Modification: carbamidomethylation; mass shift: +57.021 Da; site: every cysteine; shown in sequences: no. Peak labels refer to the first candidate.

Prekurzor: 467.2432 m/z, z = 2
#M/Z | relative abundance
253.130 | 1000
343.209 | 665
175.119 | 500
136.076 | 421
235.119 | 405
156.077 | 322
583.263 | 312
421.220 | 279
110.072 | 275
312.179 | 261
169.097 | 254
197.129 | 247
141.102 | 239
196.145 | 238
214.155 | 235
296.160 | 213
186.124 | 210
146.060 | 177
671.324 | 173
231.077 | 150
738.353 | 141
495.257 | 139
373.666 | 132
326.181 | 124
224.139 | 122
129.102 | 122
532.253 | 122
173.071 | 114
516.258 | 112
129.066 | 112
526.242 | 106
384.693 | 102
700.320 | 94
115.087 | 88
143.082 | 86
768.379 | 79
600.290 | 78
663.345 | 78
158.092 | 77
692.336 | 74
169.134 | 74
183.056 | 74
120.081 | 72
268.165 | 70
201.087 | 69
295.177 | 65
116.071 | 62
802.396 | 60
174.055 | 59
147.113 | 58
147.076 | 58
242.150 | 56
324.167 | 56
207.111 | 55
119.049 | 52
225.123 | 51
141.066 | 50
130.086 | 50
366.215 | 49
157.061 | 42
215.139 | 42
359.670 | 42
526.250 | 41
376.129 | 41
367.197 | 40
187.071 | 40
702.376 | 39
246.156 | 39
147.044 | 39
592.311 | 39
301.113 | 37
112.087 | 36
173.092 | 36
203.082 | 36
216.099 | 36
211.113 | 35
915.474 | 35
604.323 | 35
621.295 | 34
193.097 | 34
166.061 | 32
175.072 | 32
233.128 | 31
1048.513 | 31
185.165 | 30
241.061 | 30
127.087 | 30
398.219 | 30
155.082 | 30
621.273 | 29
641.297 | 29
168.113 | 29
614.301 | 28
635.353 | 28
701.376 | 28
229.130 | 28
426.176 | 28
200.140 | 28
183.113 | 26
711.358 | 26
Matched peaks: y1 +H (156.077) | y2 +P (253.130) | y3 +A (324.167) | y4 +P (421.220) | y4^2+ (211.113) | y6 +AE (621.295) | y7 +A (692.336) | b2 +QL (242.150) | y2-H2O (235.119) | y5-H2O (532.253) | b2-H2O (224.139) | b2-NH3 (225.123) | b3-H2O (295.177) | b3-NH3 (296.160) | b4-H2O (366.215) | b4-NH3 (367.197) | b5-H2O (495.257) | b6-H2O (592.311) | b7-H2O (663.345) | a2 (214.155) | imm. H (110.072)
Peptide matches:
1) QLAAEPAPH: confident, 99%
Share of listed intensity explained: 33% | Cleavages seen: 6 of 8 | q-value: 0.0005 | Observed mass: 932.472 Da | Peptide ends: one end was not made by the enzyme

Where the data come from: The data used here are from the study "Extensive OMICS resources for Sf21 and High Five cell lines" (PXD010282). The study covers Spodoptera frugiperda and Trichoplusia ni. Sample conditions: strain: Sf21; material: cells; extract: tryptic peptides, high pH reversed-phase prefractionated; method: MaxQuant Andromeda peak list, HCD FTMS. Digestion of the proteins employed trypsin. Multiply charged fragments may be listed at their singly charged m/z, since the data were charge-deconvoluted.